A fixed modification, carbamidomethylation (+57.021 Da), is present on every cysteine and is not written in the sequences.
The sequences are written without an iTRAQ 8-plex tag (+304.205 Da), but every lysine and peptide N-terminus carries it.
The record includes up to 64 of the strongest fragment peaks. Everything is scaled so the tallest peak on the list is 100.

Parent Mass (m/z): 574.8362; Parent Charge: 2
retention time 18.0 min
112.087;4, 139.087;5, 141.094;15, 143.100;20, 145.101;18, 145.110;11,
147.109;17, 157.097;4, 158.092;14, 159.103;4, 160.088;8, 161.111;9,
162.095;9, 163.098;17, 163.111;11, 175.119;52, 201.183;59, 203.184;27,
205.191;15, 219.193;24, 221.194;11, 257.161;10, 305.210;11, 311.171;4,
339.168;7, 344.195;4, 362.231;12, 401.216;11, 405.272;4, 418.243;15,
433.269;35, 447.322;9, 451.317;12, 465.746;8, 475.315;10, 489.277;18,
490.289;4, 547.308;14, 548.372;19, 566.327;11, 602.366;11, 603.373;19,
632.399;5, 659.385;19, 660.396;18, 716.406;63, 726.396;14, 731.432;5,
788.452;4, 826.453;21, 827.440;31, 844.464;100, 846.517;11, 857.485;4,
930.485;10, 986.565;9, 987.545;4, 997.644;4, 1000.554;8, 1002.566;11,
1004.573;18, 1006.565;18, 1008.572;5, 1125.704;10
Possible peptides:
- QGGLAGSVR [99%]
Chemical formula: C41[13C]7H85N16[15N]O15; Calculated mass: 1147.6616 Da; Error: -3.3 ppm; Explained intensity: 34%; Bond coverage: 7 of 8; Source protein: Caveolae-associated protein 3 (CAVIN3, Q969G5); Protein's organism: Homo sapiens; Observed mass: 1147.658 Da
Interpreted peaks:
imm. R-NH3	112.087
y1-NH3	158.092
y1	175.119
y2-NH3	257.161
whole tag	305.210
y3-NH3	344.195
y4-NH3	401.216
a1	405.272
y4	418.243
b1	433.269
y5	489.277
b2	490.289
b3	547.308
p-NH3^2+	566.327
y6	602.366
a4	632.399
y7	659.385
b4	660.396
y8	716.406
b5	731.432
b6	788.452
b7-H2O	857.485

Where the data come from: Origin (species): Homo sapiens. Sample conditions: material: uterosacral ligament connective tissue. Protease for the digest: trypsin. Mass spectrometer: Q Exactive.